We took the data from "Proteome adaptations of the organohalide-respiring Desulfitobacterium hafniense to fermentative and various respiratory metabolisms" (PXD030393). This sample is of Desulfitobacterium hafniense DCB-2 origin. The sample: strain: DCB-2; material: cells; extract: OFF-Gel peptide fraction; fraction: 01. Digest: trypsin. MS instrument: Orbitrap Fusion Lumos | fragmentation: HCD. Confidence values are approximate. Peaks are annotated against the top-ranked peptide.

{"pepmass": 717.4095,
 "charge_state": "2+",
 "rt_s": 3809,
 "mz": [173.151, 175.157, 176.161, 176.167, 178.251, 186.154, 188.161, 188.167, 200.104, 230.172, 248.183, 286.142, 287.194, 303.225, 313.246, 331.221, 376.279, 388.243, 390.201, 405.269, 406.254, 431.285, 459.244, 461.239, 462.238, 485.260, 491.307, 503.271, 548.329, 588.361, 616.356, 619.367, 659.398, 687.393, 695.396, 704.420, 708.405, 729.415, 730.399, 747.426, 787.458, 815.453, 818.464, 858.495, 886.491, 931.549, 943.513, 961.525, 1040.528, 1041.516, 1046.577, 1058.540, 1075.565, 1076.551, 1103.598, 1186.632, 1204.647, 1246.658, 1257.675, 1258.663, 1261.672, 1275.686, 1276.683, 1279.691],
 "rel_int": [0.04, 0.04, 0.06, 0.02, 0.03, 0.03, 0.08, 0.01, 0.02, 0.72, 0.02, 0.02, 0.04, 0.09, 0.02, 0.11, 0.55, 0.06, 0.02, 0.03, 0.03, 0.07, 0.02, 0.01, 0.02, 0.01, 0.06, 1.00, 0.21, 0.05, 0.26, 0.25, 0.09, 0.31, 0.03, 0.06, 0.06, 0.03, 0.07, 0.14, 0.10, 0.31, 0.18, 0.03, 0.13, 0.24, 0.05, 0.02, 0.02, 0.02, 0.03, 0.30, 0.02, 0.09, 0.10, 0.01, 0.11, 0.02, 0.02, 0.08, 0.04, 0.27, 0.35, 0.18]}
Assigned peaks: y1 = 376.28, y2 = 491.31, y3 = 548.33, y4 = 619.37, y5 = 747.43, y6 = 818.46, y7 = 931.55, y8 = 1046.58, y9 = 1103.60, b1 = 331.22, b2 = 388.24, b3 = 503.27, b4 = 616.36, b5 = 687.39, b6 = 815.45, b7 = 886.49, b8 = 943.51, b9 = 1058.54, y5-H2O = 729.42, y5-NH3 = 730.40, b3-H2O = 485.26, b9-H2O = 1040.53, b9-NH3 = 1041.52, a1 = 303.23, a4 = 588.36, a5 = 659.40, a6 = 787.46, a7 = 858.50, p-H2O^2+ = 708.41, int AQ = 200.10, int GDL = 286.14, intact tag = 230.17
Rank 1: (tmt)-TGDLAQAGDK(tmt)
Confidence: very strong
Close rivals: none
Mods: a TMT 6/10/11-plex tag on the N-terminus and a TMT 6/10/11-plex tag on K10
Formula: C55[13C]8H106N14[15N]2O21
Calculated monoisotopic mass: 1432.7928 Da
Bonds covered: 9 of 9
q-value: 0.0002
Source protein: 3-isopropylmalate dehydrogenase (leuB, Q24XT2)
Residues: 328-337
Species: Desulfitobacterium hafniense
Precursor neutral mass: 1432.804 Da
Stretches of unproven order: none